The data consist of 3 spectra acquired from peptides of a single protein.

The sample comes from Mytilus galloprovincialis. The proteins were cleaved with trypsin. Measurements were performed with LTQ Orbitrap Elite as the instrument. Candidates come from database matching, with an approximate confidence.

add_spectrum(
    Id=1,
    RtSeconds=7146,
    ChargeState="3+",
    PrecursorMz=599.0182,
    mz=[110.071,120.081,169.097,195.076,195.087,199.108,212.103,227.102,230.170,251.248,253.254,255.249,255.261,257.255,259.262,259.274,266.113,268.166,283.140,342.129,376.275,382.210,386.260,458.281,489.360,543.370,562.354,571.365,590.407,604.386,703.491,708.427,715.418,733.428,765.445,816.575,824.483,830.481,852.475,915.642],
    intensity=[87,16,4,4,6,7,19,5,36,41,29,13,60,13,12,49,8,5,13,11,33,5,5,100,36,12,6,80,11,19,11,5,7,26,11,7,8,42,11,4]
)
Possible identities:
1. (+229.16)-LDIHGSLPEDLK(+229.16) [very strong, 99%]
Fragment ions: 110.071 [immonium H], 195.087 [int(HG)], 199.108 [int(PE-CO)], 227.102 [int(PE)], 230.170 [tag ion], 342.129 [int(PED)], 376.275 [y1], 458.281 [b2], 489.360 [y2], 543.370 [a3], 571.365 [b3], 604.386 [y3], 708.427 [b4], 715.418 [y4-H2O], 733.428 [y4], 765.445 [b5], 824.483 [a6], 830.481 [y5], 852.475 [b6]

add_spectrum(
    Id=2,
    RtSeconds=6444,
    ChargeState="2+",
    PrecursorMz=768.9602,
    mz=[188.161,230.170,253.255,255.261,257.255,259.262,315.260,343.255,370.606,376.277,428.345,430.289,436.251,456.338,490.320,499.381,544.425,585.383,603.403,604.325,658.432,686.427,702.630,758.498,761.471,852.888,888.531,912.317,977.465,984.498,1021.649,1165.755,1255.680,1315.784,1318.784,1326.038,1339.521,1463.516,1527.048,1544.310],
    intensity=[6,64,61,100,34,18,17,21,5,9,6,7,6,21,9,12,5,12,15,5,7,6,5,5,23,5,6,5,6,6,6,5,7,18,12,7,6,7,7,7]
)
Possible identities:
1. (+229.16)-LLETM(+15.99)TINK(+229.16) [very strong, 99%]
Fragment ions: 230.170 [tag ion], 315.260 [a1], 343.255 [b1], 376.277 [y1], 428.345 [a2], 456.338 [b2], 490.320 [y2], 585.383 [b3], 603.403 [y3], 658.432 [a4], 686.427 [b4], 888.531 [y6-CH4SO]

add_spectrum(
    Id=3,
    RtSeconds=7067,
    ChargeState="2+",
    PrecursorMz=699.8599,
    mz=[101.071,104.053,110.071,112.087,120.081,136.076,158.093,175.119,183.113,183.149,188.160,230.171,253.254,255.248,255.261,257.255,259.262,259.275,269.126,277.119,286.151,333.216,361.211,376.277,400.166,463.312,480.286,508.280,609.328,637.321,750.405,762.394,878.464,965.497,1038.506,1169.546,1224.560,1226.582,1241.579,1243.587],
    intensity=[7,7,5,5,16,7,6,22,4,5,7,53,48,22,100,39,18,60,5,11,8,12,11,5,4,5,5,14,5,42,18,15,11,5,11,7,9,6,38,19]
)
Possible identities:
1. (+229.16)-MFELQSMQR [very strong, 99%]
Fragment ions: 101.071 [immonium Q], 104.053 [immonium M], 112.087 [immonium R-NH3], 120.081 [immonium F], 158.093 [y1-NH3], 175.119 [y1], 230.171 [tag ion], 286.151 [y2-NH3], 333.216 [a1], 361.211 [b1], 480.286 [a2], 508.280 [b2], 609.328 [a3], 637.321 [b3], 750.405 [b4], 762.394 [y6], 878.464 [b5], 965.497 [b6], 1038.506 [y8]

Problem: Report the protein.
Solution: Arachidonate 5-lipoxygenase (MGAL_10B037563, A0A8B6EVT8).

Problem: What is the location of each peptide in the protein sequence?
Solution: MFELQSMQR (131-139), LDIHGSLPEDLK (429-440), LLETMTINK (586-594).

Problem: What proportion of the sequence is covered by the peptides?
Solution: 30 of 660 residues; coverage 5%.